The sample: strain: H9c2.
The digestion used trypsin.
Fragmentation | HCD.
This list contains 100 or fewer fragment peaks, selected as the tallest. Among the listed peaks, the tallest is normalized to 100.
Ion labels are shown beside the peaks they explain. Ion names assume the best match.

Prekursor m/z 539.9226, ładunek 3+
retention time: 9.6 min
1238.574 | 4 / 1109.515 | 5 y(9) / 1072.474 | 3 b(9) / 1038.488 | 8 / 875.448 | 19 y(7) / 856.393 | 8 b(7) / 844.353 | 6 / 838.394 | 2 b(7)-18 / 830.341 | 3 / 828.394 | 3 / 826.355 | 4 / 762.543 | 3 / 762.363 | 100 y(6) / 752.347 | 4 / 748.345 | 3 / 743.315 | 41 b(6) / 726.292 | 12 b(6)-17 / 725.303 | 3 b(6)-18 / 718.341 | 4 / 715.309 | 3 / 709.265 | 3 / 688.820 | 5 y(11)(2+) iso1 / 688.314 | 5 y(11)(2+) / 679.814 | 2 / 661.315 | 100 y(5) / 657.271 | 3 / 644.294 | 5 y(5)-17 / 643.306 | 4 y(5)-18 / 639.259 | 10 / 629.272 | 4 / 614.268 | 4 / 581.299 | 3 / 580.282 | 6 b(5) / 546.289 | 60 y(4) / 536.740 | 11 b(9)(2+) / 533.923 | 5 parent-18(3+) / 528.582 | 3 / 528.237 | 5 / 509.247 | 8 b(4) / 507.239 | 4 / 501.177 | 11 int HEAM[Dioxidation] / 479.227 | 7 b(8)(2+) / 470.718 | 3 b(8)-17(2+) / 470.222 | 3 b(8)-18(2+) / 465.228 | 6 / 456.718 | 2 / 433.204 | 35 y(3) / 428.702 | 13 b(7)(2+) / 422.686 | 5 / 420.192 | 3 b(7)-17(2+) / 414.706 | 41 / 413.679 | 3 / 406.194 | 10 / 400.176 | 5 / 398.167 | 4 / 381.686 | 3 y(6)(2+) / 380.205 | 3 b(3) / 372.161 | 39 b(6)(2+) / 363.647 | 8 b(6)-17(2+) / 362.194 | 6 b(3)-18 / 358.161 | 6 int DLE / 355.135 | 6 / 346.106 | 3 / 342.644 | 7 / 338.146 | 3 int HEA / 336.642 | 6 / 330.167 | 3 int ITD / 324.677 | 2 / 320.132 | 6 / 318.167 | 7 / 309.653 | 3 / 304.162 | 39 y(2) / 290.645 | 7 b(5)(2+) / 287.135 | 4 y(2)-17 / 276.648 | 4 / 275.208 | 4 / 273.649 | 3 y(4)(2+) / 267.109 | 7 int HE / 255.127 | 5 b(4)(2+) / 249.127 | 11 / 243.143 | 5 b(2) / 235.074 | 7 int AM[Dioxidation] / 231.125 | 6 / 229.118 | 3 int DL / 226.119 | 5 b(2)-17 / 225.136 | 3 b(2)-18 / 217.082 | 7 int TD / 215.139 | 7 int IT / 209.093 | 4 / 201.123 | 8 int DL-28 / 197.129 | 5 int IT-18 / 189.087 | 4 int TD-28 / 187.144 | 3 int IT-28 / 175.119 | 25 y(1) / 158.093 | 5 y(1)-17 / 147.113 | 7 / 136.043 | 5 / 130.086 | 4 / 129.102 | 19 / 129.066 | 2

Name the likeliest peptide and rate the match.
NKHEAM[Dioxidation]ITDLEER [90%]

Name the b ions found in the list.
b2, b3, b4, b5, b6, b7, b8 and b9.

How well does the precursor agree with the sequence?
theoretical_mz=539.9228; error=-0.3 ppm.